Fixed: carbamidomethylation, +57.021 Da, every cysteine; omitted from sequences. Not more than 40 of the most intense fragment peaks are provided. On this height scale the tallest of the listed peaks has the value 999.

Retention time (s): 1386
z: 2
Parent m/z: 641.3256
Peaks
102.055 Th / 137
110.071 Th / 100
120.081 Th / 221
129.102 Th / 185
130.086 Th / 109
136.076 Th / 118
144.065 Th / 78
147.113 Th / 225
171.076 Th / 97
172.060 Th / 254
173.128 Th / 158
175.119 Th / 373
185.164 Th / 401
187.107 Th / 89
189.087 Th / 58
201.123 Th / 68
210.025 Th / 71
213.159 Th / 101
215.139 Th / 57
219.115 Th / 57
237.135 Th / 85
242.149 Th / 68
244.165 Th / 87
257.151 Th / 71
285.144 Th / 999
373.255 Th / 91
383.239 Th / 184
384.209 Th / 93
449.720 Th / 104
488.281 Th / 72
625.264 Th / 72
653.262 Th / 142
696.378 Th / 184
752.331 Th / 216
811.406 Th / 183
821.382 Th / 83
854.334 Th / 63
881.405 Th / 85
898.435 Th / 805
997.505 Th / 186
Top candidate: [Acetyl]-ELVSDANQHVK
Reliability: secure
Also possible: n/a
Modifications: acetylation on the N-terminus | Chemical formula: C54H88N16O20 | Calculated mass: 1280.6361 Da | Precursor mass error: +0.4 ppm | Bonds covered: 7 of 10 | Residues whose order the peaks leave open: A6-Q8, H9-V10
Ion assignments: [(285.144, "b2"), (898.435, "y8"), (185.164, "int LV-28"), (172.060, "b1"), (147.113, "y1"), (997.505, "y9"), (129.102, "y1-18"), (383.239, "y3"), (696.378, "y6"), (811.406, "y7"), (102.055, "imm E"), (130.086, "y1-17"), (449.720, "y8^2"), (213.159, "int LV"), (110.071, "imm H"), (384.209, "b3"), (187.107, "int VS"), (881.405, "b8-18"), (237.135, "int HV"), (144.065, "a1"), (257.151, "a2")]

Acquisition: Species sampled: Homo sapiens. Sample conditions: run type: fraction series; material: post-mortem brain tissue; clinical group: dementia; fraction: ERLIC fraction 07. Digested with trypsin. Fragmentation mode: HCD.